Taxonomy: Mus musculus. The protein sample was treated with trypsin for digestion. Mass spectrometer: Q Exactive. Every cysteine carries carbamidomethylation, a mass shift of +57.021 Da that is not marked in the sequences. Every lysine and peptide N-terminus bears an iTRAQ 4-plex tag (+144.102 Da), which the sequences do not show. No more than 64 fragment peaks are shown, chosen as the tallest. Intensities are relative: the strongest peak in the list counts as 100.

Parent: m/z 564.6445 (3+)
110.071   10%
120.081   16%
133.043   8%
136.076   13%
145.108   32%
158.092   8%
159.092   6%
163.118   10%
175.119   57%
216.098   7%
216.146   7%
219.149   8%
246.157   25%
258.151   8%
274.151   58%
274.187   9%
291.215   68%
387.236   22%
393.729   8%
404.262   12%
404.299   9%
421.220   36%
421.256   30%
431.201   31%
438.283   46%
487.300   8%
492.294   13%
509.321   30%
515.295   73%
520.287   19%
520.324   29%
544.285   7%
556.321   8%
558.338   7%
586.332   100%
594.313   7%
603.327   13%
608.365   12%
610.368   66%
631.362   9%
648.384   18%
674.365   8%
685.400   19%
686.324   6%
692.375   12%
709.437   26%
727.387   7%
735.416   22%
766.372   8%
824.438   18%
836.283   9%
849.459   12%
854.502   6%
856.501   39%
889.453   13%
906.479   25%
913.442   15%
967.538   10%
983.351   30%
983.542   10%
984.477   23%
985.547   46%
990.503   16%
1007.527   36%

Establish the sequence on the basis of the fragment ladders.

The uncharged mass of the precursor at m/z 564.6445 (3+) is 1690.912 Da.

The y series goes from the C-terminus, and its starting value is water plus a proton (19.018):
y1 175.119: +156.101 = R
y2 274.187: +99.068 = V
y3 421.256: +147.069 = F
y4 520.324: +99.068 = V
y5 648.384: +128.060 = Q
y6 735.416: +87.032 = S
y7 849.459: +114.043 = N
y8 906.479: +57.020 = G
y9 1007.527: +101.048 = T
Taking the last y ion from MH+ leaves 684.39 = residues left unassigned

b series, N-terminal residue first, counted from a proton (1.007):
b1 274.151: +273.144 = E with the terminal +144.10
b2 387.236: +113.085 = L/I
b3 515.295: +128.059 = Q
b4 586.332: +71.037 = A
b5 685.400: +99.068 = V

Result: EIQAVTGNSQVFVR, 1690.912 Da (calculated). These steps cannot tell L from I.

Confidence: 0.99
Peak annotations: 120.081 is F immonium, 145.108 is tag ion, 158.092 is y(1)-NH3, 175.119 is y(1), 216.098 is internal-SQ, 246.157 is a(1), 274.151 is b(1), 274.187 is y(2), 387.236 is b(2), 421.256 is y(3), 487.300 is a(3), 515.295 is b(3), 520.324 is y(4), 558.338 is a(4), 586.332 is b(4), 631.362 is y(5)-NH3, 648.384 is y(5), 685.400 is b(5), 735.416 is y(6), 849.459 is y(7), 889.453 is y(8)-NH3, 906.479 is y(8), 990.503 is y(9)-NH3, 1007.527 is y(9)